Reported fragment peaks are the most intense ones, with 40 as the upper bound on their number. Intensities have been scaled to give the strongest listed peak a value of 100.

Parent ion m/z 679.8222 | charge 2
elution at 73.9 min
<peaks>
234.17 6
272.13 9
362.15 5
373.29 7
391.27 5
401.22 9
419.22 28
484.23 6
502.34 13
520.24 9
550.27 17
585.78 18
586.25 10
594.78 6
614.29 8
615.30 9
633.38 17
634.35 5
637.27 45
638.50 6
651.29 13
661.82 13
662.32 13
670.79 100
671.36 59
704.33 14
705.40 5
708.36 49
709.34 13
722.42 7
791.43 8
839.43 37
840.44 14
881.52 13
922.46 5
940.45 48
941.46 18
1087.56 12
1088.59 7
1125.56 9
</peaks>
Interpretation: IGTFTMASMGQSK - very high, 99%
Bond coverage: 9 of 12
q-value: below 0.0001
Protein match: magnesium chelatase (AB1Y20_016567, A0AB34ICV3)
Order taken from the database: I1-G2, M9-G10, S12-K13
Peak labels: 234.17 = y_2, 272.13 = b_3, 362.15 = y_3, 391.27 = a_4, 401.22 = b_4-H2O or y_4-H2O, 419.22 = y_4 or b_4, 502.34 = b_5-H2O, 520.24 = b_5, 550.27 = y_5, 585.78 = y_11-H2O^2, 594.78 = y_11^2, 614.29 = y_12-H2O^2, 633.38 = b_6-H2O, 637.27 = y_6, 651.29 = b_6, 670.79 = prec-H2O^2, 704.33 = b_7-H2O, 705.40 = b_7-H2O isotope, 708.36 = y_7, 709.34 = y_7 isotope, 722.42 = b_7, 791.43 = b_8-H2O, 839.43 = y_8, 840.44 = y_8 isotope, 940.45 = y_9, 941.46 = y_9 isotope, 1087.56 = y_10, 1088.59 = y_10 isotope, 1125.56 = b_11

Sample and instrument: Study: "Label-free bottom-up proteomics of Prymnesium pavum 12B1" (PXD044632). Sample from Prymnesium parvum. Enzyme: trypsin. Instrument = Orbitrap Fusion; fragmentation = CID. Low-resolution MS/MS; allow 0.5 m/z on fragment masses.